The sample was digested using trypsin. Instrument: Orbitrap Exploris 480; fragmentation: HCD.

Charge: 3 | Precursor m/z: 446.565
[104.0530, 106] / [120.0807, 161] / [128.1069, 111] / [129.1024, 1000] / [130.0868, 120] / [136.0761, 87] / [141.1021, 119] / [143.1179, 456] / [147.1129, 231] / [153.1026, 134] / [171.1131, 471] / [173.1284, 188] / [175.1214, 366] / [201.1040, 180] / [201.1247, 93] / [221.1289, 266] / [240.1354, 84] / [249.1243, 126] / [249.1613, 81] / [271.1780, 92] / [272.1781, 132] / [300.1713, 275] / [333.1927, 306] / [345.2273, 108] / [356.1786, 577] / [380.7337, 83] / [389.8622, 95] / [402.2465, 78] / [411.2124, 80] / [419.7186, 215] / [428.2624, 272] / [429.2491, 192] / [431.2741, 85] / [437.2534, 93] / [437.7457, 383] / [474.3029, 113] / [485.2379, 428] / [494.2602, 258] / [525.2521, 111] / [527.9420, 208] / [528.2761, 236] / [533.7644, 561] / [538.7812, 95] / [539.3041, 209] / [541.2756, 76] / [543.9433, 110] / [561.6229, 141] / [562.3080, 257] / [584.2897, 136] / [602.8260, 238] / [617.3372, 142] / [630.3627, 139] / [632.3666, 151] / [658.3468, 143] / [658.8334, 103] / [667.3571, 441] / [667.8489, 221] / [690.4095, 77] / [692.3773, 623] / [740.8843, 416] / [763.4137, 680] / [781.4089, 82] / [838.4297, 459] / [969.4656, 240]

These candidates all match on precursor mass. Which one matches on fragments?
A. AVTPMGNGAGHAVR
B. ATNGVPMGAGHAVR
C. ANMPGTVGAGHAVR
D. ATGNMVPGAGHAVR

Answer A: AVTPMGNGAGHAVR. For the b and y ions, the match counts are 12 for A, 4 for B, 4 for C and 4 for D.

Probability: 0.99
Explained peaks: 104.0530 = imm(M), 143.1179 = a2, 153.1026 = b2-H2O, 171.1131 = b2, 175.1214 = y1, 345.2273 = y3, 356.1786 = y11^3, 389.8622 = y12^3, 419.7186 = y9^2, 485.2379 = y10^2, 525.2521 = y11-NH3^2, 533.7644 = y11^2, 539.3041 = y5, 584.2897 = y12^2, 667.3571 = y7, 781.4089 = y8, 838.4297 = y9, 969.4656 = y10